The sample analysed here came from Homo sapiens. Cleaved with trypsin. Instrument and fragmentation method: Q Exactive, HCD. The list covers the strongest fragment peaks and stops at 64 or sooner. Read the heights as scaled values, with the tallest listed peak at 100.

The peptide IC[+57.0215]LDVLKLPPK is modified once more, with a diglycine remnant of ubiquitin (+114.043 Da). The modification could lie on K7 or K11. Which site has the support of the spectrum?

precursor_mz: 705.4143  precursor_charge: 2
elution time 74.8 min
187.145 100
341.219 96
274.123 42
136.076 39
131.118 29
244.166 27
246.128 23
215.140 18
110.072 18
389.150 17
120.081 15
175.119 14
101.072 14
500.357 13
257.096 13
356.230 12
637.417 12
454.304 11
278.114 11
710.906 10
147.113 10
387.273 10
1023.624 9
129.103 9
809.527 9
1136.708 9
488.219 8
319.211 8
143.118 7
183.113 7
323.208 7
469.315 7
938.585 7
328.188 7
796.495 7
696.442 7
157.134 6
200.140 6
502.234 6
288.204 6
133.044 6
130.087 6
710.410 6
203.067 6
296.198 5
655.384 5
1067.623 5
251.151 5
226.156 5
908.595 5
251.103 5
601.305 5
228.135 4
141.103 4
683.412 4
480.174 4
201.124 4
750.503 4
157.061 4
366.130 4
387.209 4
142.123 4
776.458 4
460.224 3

ion(s): y(2) at 244.166, y(3) at 341.219 and y(4) at 454.304 | fits: K7 | does not fit: K11. IC[+57.0215]LDVLK[+114.0429]LPPK, with K7 as the site.

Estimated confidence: 99%
Peak identities: 341.22 (y(3)), 274.12 (b(2)), 244.17 (y(2)), 246.13 (a(2)), 389.15 (int C[+57.0215]LD), 454.30 (y(4)), 147.11 (y(1)), 1023.62 (y(8)), 129.10 (y(1)-H2O), 809.53 (y(6)), 1136.71 (y(9)), 488.22 (int C[+57.0215]LDV), 323.21 (y(3)-H2O), 469.32 (int LK[+114.0429]L), 328.19 (int LDV), 696.44 (y(5)), 502.23 (b(4)), 133.04 (immonium C(cam)), 130.09 (y(1)-NH3), 226.16 (y(2)-H2O), 908.60 (y(7)), 601.31 (b(5)), 387.21 (b(3))